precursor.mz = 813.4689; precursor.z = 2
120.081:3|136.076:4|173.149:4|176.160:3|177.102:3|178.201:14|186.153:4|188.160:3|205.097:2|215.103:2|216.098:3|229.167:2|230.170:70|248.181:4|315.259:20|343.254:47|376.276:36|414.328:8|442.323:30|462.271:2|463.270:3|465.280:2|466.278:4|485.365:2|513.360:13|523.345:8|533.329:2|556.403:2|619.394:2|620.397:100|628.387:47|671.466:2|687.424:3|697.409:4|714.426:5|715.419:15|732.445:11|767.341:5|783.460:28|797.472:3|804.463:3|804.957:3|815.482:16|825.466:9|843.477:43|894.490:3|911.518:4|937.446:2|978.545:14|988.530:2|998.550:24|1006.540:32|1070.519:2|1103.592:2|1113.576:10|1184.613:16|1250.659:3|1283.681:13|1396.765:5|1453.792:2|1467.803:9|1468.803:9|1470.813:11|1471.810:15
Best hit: (tmt)-LVADSQYPFK(tmt) (99%)
Modifications: a TMT 6/10/11-plex tag on the N-terminus and a TMT 6/10/11-plex tag on K10
Elemental formula: C71[13C]8H122N14[15N]2O20
Precursor mass error: +0.1 ppm
Intensity explained: 82%
Backbone bonds with an ion: 9 of 9
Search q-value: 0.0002
Protein's organism: Mus musculus
Precursor neutral mass: 1624.923 Da
Marked peaks:
imm. F	120.081
imm. Y	136.076
int SQ	216.098
cleaved tag	230.170
a1	315.259
b1	343.254
y1	376.276
a2	414.328
b2	442.323
a3	485.365
b3	513.360
y2	523.345
y3	620.397
b4	628.387
a5	687.424
b5-H2O	697.409
b5	715.419
y4	783.460
parent-H2O^2	804.463
parent-NH3^2	804.957
a6	815.482
b6-H2O	825.466
b6	843.477
y5-NH3	894.490
y5	911.518
a7	978.545
b7-H2O	988.530
y6	998.550
b7	1006.540
b8	1103.592
y7	1113.576
y8	1184.613
b9	1250.659
y9	1283.681

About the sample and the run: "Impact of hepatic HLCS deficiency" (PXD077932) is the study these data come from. The biological source of the sample is Mus musculus. Sample conditions: run type: fraction series; material: liver; genotype: Hlcs floxed; time: 24 h fasted; tmt mix: eGFP-injected control and iCre-injected Hlcs liver knockout; fraction: 10. The enzyme used for digestion was trypsin. For these measurements the instrument was Orbitrap Fusion Lumos and fragmentation was done by HCD.